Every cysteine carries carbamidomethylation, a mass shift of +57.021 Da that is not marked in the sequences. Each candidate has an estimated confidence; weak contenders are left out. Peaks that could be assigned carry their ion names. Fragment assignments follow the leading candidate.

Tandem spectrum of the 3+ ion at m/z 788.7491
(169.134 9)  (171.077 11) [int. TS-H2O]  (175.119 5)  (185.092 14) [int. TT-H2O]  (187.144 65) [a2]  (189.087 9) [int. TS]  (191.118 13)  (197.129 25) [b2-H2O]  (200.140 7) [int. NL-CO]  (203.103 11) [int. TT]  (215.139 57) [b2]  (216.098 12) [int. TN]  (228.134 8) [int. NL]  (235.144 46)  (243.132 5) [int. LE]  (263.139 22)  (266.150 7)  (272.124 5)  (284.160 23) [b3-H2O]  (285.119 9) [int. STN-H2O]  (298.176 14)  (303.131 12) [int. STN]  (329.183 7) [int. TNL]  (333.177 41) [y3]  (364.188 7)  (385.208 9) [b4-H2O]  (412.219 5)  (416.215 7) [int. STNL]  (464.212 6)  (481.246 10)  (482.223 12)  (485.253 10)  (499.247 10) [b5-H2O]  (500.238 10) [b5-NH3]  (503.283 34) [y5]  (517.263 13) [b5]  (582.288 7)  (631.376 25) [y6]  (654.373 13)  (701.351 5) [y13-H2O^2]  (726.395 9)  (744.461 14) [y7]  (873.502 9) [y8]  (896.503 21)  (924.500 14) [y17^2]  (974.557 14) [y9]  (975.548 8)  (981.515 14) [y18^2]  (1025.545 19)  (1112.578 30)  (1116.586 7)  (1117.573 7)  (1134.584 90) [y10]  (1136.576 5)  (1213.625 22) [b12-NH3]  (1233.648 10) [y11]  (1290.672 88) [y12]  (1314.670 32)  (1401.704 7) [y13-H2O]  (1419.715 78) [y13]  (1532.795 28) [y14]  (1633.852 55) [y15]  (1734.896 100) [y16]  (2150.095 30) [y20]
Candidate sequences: {"LTSTNLTTLEGVCTEIKGIGEK": "99%"}
Modifications: only the fixed ones | Error: +0.0 ppm | Explained intensity: 75% | Bond coverage: 16 of 21 | From protein: Small ribosomal subunit protein uS10 (rps10p, A0A060HK55) | Organism: Nitrososphaera viennensis | Stretches of unproven order: L1-T2, S3-T4, G18-I19, G20-K22

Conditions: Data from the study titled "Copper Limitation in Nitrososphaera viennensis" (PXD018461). The sample was obtained from Nitrososphaera viennensis EN76. Enzyme: trypsin. Measurements were performed with Q Exactive Plus as the instrument. Processing: isotope clusters collapsed and converted to charge 1; other peaks left as measured.